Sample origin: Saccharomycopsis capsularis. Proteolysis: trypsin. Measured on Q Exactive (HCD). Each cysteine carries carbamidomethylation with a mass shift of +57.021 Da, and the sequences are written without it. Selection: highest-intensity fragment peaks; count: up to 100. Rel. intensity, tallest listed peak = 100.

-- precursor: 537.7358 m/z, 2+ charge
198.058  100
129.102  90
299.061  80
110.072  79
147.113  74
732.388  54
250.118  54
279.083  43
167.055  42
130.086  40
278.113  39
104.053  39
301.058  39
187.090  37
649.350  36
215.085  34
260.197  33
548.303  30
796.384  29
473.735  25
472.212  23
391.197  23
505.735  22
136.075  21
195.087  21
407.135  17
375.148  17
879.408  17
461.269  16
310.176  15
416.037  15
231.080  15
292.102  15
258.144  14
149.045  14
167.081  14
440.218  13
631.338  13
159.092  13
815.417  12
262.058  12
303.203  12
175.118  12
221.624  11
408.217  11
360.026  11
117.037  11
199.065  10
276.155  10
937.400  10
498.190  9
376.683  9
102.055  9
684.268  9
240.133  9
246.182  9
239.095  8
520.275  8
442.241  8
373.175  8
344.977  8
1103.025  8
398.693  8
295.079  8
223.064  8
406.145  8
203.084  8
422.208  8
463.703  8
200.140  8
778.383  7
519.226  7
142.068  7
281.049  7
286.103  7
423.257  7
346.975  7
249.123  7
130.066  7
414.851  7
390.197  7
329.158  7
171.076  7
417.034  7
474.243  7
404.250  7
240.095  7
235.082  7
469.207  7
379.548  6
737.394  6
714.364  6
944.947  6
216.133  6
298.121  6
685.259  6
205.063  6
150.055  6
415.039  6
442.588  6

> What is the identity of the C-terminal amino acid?
It is lysine (K).

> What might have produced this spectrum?
MM[Oxidation]M[Oxidation]TSGTGVK, high, 95%

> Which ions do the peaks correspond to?
y1	147.113
y2	246.182
y3	303.203
y4	404.250
y5	461.269
y6	548.303
y7	649.350
y8	796.384
y8²⁺	398.693
y9²⁺	472.212
b2	279.083
y1-H2O	129.102
y1-NH3	130.086
y7-H2O	631.338
y8-CH4SO	732.388
y8-H2O	778.383
y9-CH4SO²⁺	440.218
y9-NH3²⁺	463.703
b2-CH4SO	215.085
precursor-CH4SO²⁺	505.735
int TGV-H2O	240.133
int TGV	258.144
M immonium	104.053

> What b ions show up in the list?
b2.

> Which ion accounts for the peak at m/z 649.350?
You are looking at y7 at m/z 649.350, which corresponds to the last 7 residues (TSGTGVK), charge 1+.

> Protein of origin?
ADP/ATP translocase (DASC09_022960, A0AAV5QJW1, Saccharomycopsis crataegensis), residues 238 to 247.